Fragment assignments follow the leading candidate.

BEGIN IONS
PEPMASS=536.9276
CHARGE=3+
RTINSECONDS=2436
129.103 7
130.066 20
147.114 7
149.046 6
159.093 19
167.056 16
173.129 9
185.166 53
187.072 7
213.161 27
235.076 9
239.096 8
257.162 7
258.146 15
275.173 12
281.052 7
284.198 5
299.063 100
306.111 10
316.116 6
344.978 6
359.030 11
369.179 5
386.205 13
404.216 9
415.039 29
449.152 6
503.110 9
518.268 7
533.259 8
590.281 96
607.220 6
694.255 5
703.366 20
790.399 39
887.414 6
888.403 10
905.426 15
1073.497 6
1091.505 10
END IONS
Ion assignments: 147.114: y1, 275.173: y2, 404.216: y3, 533.259: y4, 590.281: y5, 703.366: y6, 790.399: y7, 905.426: y8, 1091.505: y9, 213.161: b2, 284.198: b3, 518.268: b5, 129.103: y1-H2O, 257.162: y2-H2O, 258.146: y2-NH3, 386.205: y3-H2O, 887.414: y8-H2O, 1073.497: y9-H2O, 888.403: b8-H2O, 185.166: a2, 187.072: internal GE, 235.076: internal SM[Oxidation], 306.111: internal ASM[Oxidation], 316.116: internal GEE, 449.152: internal M[Oxidation]WD, 159.093: imm(W)
Putative peptide: IVASM[Oxidation]WDSLGEEQK
Assignment confidence: 99%
Modifications: oxidation on M5
Molecular formula: C69H109N17O25S
Theoretical neutral mass: 1607.7501 Da
Precursor error: +6.7 ppm
Intensity explained: 64%
Cleavages seen: 11 of 13

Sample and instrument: The analysed material came from Homo sapiens. Protease used: trypsin. The data were collected using HCD fragmentation.